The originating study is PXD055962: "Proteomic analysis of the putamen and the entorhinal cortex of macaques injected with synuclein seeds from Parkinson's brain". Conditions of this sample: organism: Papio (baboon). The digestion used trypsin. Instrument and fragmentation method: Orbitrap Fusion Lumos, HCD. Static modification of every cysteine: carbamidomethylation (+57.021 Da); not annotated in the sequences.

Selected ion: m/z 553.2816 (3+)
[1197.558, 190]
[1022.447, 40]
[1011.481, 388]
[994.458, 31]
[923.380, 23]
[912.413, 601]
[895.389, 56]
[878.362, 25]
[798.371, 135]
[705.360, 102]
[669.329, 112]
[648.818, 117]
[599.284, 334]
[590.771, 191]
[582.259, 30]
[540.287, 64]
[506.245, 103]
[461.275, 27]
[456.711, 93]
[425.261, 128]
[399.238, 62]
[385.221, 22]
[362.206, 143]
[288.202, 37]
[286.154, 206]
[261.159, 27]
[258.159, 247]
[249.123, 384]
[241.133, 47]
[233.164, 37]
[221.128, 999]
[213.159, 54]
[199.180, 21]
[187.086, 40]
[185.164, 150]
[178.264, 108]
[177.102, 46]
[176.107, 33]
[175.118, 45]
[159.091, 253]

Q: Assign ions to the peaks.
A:
immonium W 159.091
y1 175.118
internal LV-CO 185.164
internal LV 213.159
a2 221.128
internal FL-CO 233.164
b2 249.123
internal VW-CO 258.159
internal FL 261.159
internal VW 286.154
y2 288.202
b3 362.206
internal VWV 385.221
internal LVW 399.238
y3 425.261
y7^2+ 456.711
b4 461.275
y8^2+ 506.245
y4 540.287
y9-NH3^2+ 590.771
y9^2+ 599.284
y10^2+ 648.818
y5 669.329
y11^2+ 705.360
y6 798.371
y7-NH3 895.389
y7 912.413
y8-NH3 994.458
y8 1011.481
y9 1197.558

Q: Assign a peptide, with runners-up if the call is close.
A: TFLVWVNEEDHLR (99%)

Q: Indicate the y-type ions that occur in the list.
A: y1, y2, y3, y4, y5, y6, y7, y8, y9, y10 and y11.

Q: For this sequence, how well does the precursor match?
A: Error -1.8 ppm vs. calculated m/z 553.2826.